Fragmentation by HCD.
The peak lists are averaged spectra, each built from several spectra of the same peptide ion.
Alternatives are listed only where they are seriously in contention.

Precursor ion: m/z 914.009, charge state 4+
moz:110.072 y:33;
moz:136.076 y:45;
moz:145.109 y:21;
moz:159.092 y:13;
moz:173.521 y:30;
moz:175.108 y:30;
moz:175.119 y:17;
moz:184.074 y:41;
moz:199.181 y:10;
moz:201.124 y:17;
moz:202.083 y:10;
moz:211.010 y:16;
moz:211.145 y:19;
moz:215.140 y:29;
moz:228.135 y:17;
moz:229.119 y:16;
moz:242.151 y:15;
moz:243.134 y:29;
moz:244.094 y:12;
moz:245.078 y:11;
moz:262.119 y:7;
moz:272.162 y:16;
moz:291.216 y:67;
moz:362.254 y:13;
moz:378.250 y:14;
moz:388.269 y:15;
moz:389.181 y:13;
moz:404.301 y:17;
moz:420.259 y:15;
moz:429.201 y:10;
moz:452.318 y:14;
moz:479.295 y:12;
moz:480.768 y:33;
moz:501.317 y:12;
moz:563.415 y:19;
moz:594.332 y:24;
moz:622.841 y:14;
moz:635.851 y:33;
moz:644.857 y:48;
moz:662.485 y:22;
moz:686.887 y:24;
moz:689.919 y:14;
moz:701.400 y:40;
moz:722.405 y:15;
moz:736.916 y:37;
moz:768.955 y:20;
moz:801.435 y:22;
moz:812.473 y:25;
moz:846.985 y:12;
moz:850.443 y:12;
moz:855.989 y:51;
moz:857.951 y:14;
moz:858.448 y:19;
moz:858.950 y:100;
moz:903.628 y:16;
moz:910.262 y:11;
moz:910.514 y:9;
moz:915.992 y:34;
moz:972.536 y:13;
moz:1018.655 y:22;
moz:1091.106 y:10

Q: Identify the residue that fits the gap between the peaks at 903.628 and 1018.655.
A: Between the peaks lies a gap of 115.027, matching aspartate (D), for which the residue mass is 115.027.

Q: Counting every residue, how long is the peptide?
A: Peptide length = 28 residues.

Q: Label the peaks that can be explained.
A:
291.216	y1
563.415	y2
662.485	y3
903.628	y5
452.318	y5++
1018.655	y6
689.919	y9++
768.955	y11++
812.473	y12++
855.989	y13++
1091.106	y17++
389.181	b2
480.768	b6++
594.332	b8++
644.857	b9++
701.400	b10++
736.916	b11++
801.435	b12++
858.950	b13++
501.317	y6-NH3++
846.985	y13-H2O++
635.851	b9-H2O++
850.443	b13-NH3++
201.124	int(LS)
215.140	int(TL)
228.135	int(LN)
229.119	int(DL)
242.151	int(QI)
244.094	int(DQ)
245.078	int(ED)
262.119	int(FN)
429.201	int(LAED)
145.109	tag ion

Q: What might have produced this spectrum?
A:
- (itraq4)-EDALK(itraq4)DLNTLAEDLLSSGTFNVDQIVK(itraq4)K(itraq4): very high

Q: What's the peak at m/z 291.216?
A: m/z 291.216 corresponds to y1, i.e. the last residue (K), charge 1+.